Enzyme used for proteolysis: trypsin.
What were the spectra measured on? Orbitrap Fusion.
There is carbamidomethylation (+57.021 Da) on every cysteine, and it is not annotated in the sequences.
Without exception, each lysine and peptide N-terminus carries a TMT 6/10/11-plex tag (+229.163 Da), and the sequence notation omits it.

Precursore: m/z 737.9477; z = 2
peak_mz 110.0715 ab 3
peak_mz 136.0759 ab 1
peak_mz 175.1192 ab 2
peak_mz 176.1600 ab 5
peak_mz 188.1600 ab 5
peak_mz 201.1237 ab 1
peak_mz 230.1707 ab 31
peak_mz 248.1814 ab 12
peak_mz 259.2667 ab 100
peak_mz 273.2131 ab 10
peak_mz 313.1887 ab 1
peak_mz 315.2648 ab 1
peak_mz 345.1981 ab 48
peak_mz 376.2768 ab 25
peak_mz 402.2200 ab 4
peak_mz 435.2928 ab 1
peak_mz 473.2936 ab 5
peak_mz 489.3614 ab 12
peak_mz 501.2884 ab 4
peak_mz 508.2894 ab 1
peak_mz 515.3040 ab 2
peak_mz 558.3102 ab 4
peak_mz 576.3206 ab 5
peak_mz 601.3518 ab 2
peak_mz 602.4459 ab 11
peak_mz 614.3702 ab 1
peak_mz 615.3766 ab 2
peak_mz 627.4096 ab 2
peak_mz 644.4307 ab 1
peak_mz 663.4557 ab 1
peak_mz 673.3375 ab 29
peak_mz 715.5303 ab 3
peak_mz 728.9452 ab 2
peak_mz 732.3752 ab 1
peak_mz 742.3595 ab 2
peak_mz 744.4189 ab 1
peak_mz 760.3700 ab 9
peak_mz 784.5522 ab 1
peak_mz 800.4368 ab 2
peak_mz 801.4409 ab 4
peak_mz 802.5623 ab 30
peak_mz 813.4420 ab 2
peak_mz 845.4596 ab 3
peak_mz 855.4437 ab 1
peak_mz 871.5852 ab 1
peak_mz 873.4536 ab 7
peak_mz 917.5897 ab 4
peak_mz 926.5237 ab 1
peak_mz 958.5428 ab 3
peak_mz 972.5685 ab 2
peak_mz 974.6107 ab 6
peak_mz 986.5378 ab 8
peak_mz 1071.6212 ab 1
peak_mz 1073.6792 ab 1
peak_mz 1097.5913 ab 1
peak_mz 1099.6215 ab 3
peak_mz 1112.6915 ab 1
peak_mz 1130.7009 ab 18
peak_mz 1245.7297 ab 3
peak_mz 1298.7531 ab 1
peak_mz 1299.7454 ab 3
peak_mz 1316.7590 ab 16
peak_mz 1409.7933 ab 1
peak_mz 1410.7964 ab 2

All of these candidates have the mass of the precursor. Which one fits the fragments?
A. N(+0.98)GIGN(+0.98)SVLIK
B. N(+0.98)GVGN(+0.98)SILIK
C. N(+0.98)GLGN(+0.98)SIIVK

B

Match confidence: very strong
Identified fragments:
201.1237 internal SI
230.1707 whole tag
345.1981 b1
376.2768 y1
402.2200 b2
473.2936 a3
489.3614 y2
501.2884 b3
558.3102 b4
602.4459 y3
673.3375 b5
715.5303 y4
728.9452 precursor-H2O++
732.3752 a6
742.3595 b6-H2O
760.3700 b6
784.5522 y5-H2O
802.5623 y5
845.4596 a7
855.4437 b7-H2O
873.4536 b7
917.5897 y6
958.5428 a8
974.6107 y7
986.5378 b8
1071.6212 a9
1073.6792 y8
1099.6215 b9
1112.6915 y9-H2O
1130.7009 y9